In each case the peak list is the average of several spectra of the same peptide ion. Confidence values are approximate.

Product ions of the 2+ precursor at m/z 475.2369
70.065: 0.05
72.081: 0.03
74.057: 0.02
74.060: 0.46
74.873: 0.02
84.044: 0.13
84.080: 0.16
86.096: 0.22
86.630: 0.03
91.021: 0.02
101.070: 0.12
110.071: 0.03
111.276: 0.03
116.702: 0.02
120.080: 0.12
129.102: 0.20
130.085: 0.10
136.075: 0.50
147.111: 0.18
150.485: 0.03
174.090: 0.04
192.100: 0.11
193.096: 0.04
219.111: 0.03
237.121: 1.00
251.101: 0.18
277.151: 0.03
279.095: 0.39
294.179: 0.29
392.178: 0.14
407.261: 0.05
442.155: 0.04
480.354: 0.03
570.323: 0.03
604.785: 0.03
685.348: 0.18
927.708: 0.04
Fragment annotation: 147.111: y1 +K | 294.179: y2 +F | 407.261: y3 +L | 570.323: y4 +Y | 685.348: y5 +D | 129.102: y1-18 | 130.085: y1-17 | 277.151: y2-17 | 74.060: a1 | 237.121: a2 | 251.101: internal-YD-28 | 279.095: internal-YD | 392.178: internal-DYL | 442.155: internal-YDY | 84.080: K-17 immonium | 86.096: L/I immonium | 120.080: F immonium | 136.075: Y immonium
Ranking:
- TYDYLFK [85%]
PTMs: none
Molecular formula: C47H64N8O13
Calculated monoisotopic mass: 948.4593 Da
Share of listed intensity explained: 83%
Bond coverage: 5 of 6
Residues the ladder does not order: T1-Y2

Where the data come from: In terms of species, the sample is from Mus musculus. Ions fragmented via HCD.